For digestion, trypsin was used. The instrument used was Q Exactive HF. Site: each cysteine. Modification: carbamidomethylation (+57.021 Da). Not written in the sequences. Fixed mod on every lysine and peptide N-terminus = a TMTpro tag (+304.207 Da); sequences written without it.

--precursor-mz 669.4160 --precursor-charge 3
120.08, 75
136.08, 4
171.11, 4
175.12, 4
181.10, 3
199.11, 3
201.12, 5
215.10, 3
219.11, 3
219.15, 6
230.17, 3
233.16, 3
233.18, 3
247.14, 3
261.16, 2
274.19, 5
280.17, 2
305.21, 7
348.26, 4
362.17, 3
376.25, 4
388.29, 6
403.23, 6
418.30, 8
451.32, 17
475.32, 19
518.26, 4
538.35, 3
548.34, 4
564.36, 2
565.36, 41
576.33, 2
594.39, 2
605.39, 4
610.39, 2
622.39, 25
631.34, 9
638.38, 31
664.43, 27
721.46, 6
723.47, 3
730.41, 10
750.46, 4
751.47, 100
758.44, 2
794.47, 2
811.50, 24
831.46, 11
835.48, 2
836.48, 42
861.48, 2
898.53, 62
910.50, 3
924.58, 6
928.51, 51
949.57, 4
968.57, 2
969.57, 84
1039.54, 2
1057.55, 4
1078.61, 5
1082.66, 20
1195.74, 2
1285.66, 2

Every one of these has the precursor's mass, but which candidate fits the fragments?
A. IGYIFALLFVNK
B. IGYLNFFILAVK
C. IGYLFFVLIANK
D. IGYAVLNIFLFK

IGYIFALLFVNK, option A. Matched fragment ions of the b and y series: 13 for A, 5 for B, 7 for C and 4 for D.

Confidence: 99%
Identified fragments: imm(F) at 120.08 | imm(Y) at 136.08 | int(FA) at 219.11 | int(FV-CO) at 219.15 | int(IF-CO) at 233.16 | int(FV) at 247.14 | int(IF) at 261.16 | cleaved tag at 305.21 | b1 at 418.30 | y1 at 451.32 | b2 at 475.32 | y2-NH3 at 548.34 | y2 at 565.36 | a3 at 610.39 | b3 at 638.38 | y3 at 664.43 | a4 at 723.47 | b4 at 751.47 | y4-NH3 at 794.47 | y4 at 811.50 | b5 at 898.53 | y5 at 924.58 | b6 at 969.57 | b7 at 1082.66 | b8 at 1195.74
Another precursor seems to contribute: AVFVDLEPTVIDEVR [z=3] - y1 at 175.12 | y2 at 274.19 | y3 at 403.23 | y4 at 518.26 | b3 at 622.39 | y5 at 631.34 | b4 at 721.46 | y6 at 730.41 | y7 at 831.46 | b5 at 836.48 | y8 at 928.51 | b6 at 949.57 | y9 at 1057.55 | b7 at 1078.61 | y11 at 1285.66